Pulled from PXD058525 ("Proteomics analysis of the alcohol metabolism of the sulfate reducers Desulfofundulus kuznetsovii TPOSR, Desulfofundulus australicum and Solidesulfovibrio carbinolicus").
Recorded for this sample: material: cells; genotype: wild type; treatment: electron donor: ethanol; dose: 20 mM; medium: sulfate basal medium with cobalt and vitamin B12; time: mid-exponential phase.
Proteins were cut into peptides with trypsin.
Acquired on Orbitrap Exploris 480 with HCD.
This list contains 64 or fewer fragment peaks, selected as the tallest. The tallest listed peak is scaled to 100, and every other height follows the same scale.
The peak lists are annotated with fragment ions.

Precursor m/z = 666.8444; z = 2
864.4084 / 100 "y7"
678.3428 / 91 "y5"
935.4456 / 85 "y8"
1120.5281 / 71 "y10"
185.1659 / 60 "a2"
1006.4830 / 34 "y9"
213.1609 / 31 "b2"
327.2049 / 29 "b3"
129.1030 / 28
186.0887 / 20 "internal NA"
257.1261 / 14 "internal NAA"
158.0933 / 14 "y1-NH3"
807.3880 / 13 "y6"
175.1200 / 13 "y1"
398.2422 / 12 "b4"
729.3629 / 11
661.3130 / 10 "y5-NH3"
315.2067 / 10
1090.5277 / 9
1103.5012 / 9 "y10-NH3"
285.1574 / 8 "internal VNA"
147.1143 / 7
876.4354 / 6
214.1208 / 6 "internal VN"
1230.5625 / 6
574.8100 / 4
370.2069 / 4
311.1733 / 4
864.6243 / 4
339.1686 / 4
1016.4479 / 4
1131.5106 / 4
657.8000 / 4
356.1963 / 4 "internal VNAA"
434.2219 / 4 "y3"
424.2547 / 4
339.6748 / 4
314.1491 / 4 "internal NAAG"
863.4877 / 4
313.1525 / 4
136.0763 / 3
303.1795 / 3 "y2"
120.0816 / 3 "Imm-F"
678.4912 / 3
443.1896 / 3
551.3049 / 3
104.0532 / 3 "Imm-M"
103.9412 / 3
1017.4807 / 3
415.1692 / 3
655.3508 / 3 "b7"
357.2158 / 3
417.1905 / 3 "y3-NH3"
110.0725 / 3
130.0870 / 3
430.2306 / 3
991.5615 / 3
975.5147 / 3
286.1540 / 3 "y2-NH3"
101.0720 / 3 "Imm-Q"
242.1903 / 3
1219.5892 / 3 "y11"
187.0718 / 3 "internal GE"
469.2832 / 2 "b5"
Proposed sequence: LVNAAGEPFMQR - 99%
PTMs: none | Elemental formula: C58H93N17O17S | Calculated monoisotopic mass: 1331.6656 Da | Explained intensity: 80% | Cleavages seen: 10 of 11